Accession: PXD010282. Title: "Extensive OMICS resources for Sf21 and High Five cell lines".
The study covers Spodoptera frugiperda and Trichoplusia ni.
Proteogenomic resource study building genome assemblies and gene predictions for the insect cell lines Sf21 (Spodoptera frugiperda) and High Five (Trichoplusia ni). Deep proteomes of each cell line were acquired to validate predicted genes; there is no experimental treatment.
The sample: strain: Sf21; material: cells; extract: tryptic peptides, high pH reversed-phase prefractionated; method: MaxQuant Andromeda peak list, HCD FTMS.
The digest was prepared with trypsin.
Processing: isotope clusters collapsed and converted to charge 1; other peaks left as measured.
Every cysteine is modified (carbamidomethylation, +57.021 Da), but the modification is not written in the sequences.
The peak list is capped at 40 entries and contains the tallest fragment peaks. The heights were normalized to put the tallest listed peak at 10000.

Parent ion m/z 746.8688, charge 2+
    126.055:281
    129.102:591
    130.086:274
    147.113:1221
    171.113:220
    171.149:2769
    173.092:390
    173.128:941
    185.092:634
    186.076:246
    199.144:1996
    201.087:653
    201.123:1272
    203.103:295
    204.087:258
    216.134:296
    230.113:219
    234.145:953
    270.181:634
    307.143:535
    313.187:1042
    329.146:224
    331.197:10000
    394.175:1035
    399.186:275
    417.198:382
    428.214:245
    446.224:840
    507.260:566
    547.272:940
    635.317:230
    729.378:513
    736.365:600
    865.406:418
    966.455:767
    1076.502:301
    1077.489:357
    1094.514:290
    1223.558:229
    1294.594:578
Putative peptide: VVAEQTETQLSCK
Match probability: 0.99
Molecular formula: C61H105N17O24S; Calculated monoisotopic mass: 1491.7239 Da; Bond coverage: 11 of 12; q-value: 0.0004; Neutral mass: 1491.723 Da
Marked peaks: y1 at 147.113 | y2 at 307.143 | y3 at 394.175 | y4 at 507.260 | y5 at 635.317 | y6 at 736.365 | y7 at 865.406 | y8 at 966.455 | y9 at 1094.514 | y10 at 1223.558 | y11 at 1294.594 | b2 at 199.144 | b3 at 270.181 | y1-H2O at 129.102 | y1-NH3 at 130.086 | y9-H2O at 1076.502 | y9-NH3 at 1077.489 | a2 at 171.149 | internal-AEQ at 329.146 | internal-VAEQ at 428.214